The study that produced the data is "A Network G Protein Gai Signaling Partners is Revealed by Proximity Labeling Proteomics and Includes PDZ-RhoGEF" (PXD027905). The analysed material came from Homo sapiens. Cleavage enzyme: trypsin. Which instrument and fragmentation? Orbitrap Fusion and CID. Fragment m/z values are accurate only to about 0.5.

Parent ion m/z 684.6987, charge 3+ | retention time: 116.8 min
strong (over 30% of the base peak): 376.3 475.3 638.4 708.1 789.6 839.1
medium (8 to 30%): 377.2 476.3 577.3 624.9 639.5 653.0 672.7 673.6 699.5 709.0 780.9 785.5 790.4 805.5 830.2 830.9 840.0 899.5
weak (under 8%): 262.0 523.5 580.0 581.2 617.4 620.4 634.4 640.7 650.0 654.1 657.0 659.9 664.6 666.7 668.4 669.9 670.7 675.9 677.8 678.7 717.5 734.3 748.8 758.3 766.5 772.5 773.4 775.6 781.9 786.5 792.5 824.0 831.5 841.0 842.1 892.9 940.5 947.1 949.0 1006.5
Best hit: [+229.1629]-TTGSTQSNFNFYVK[+229.1629]
Est. probability: 0.99
Runners-up: nothing close
Precursor mass error: +0.6 ppm
Bonds covered: 7 of 13
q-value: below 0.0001
From protein: Discoidin, CUB and LCCL domain-containing protein 1 (DCBLD1, Q8N8Z6)
Species: Homo sapiens
Order not fixed by the main ion series: T1-Q6, S7-N8
Fragment annotation: {"708.1": "b11^2+", "376.3": "y1", "475.3": "y2", "839.1": "b13^2+", "789.6": "b12^2+", "638.4": "y3", "780.9": "b12-H2O^2+ or b12-NH3^2+", "577.3": "b9^2+", "639.5": "y3 M+1", "805.5": "b6", "785.5": "y4", "899.5": "y5", "476.3": "y2 M+1", "830.2": "b13-H2O^2+", "377.2": "y1 M+1", "634.4": "b10^2+", "786.5": "y4 M+1", "1006.5": "b8", "620.4": "y3-H2O"}